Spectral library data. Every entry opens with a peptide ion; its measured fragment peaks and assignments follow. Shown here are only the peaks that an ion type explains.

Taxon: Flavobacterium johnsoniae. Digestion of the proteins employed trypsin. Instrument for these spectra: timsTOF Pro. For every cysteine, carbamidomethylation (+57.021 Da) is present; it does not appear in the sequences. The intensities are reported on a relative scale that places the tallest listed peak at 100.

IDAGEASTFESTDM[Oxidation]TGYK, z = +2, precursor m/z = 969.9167
(229.115,3) b2
(300.153,3) b3
(357.176,3) b4
(451.221,3) y4-17
(468.244,3) y4
(486.218,3) b5
(539.249,4) b6-18
(598.259,4) y5-17
(626.276,8) b7-18
(644.288,2) b7
(727.303,4) y13^2+
(727.335,5) b8-18
(730.296,5) y6
(745.332,3) b8
(820.350,4) y15^2+
(855.864,7) y16^2+
(874.385,2) b9-18
(918.386,8) y8
(960.921,4) prec-18^2+
(1047.429,8) y9
(1108.475,3) b11
(1382.567,4) y12
(1938.828,100) prec
Assignment confidence: near certain